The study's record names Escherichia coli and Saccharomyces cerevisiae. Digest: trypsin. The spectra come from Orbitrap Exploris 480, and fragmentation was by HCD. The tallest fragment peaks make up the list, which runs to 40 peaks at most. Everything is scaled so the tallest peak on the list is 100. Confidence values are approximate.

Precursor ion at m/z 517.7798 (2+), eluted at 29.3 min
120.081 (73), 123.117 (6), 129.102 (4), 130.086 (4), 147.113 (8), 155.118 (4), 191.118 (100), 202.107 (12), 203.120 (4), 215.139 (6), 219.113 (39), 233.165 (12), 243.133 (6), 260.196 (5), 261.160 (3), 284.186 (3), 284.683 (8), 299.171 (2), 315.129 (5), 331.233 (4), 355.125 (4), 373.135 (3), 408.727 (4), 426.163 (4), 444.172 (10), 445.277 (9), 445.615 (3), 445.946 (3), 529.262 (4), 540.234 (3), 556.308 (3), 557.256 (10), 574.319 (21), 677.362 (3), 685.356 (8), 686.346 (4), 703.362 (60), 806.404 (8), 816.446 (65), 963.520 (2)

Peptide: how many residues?
9 residues.

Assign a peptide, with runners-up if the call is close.
AFIEENALK
ID confidence: 0.99
Competing matches: none in contention

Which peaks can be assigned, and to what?
120.081,F immonium
129.102,y1-H2O+
130.086,y1-NH3+
147.113,y1+
191.118,a2+
215.139,internal IE-CO
219.113,b2+
233.165,internal FI-CO
243.133,internal IE
260.196,y2+
261.160,internal FI
299.171,internal NAL
315.129,internal ENA
331.233,y3+
355.125,internal EEN-H2O
373.135,internal EEN
408.727,y7++
444.172,internal EENA
445.277,y4+
556.308,y5-H2O+
574.319,y5+
685.356,y6-H2O+
703.362,y6+
816.446,y7+
963.520,y8+

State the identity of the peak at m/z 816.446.
Identity of m/z 816.446: y7+ - the last 7 residues (IEENALK), charge 1+.

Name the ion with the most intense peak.
The signal at m/z 191.118 corresponds to a2+, namely the first 2 residues (AF), charge 1+, minus CO.